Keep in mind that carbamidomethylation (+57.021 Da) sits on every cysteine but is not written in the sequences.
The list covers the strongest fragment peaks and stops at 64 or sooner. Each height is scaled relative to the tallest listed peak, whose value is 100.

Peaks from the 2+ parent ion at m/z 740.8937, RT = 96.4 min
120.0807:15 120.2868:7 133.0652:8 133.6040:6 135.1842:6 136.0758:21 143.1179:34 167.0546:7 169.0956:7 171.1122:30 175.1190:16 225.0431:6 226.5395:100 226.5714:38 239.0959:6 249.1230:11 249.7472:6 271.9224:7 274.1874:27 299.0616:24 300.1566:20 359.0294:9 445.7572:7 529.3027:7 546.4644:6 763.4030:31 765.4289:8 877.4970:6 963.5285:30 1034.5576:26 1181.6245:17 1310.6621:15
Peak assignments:
ion	m/z
y1	175.1190
y2	274.1874
y6	763.4030
y8	963.5285
y9	1034.5576
y10	1181.6245
y11	1310.6621
b2	171.1122
b3	300.1566
a2	143.1179
immonium F	120.0807
Top hit: AVEFASLFNLDVR
Est. probability: 99%
Chemical formula: C68H105N17O20
Calculated monoisotopic mass: 1479.7722 Da
Precursor mass error: +0.5 ppm
Bonds covered: 7 of 12
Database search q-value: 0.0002
Precursor neutral mass: 1479.773 Da

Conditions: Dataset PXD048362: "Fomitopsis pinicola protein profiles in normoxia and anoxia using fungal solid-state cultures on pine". The sample originates from Fomitopsis pinicola. Enzyme: trypsin. Instrument used: Orbitrap Exploris 480.